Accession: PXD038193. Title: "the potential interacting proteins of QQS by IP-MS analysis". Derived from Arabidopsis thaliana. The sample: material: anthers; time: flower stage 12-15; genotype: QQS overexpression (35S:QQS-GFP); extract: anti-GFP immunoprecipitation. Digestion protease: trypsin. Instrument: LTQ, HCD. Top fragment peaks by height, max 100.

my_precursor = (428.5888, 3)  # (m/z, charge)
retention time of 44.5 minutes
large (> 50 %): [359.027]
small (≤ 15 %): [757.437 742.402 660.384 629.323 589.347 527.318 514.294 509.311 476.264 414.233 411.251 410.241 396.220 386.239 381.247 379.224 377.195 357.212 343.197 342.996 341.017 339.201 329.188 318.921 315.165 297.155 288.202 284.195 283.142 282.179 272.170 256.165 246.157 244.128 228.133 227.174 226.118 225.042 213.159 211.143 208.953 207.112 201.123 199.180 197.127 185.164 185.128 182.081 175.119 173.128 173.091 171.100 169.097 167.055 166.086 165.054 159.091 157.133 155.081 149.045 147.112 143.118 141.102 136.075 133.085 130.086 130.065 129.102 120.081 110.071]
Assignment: IAATAVPALVMAR 99%
Formula: C57H102N16O15S
Intensity explained: 30%
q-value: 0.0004
Measured neutral mass: 1282.745 Da
Specificity: one end was not made by the enzyme
Identified fragments: y(1) = 175.119, y(2) = 246.157, y(3) = 377.195, y(4) = 476.264, y(5) = 589.347, y(6) = 660.384, y(7) = 757.437, y(7)^2 = 379.224, b(2) = 185.128, b(3) = 256.165, b(4) = 357.212, b(6) = 527.318, b(4)-H2O = 339.201, b(5)-H2O = 410.241, b(6)-H2O = 509.311, a(2) = 157.133, internal AAT-H2O = 226.118, internal AAT = 244.128, internal PAL = 282.179, internal ALV = 284.195, internal AATA = 315.165, internal ATAV = 343.197, internal VPAL = 381.247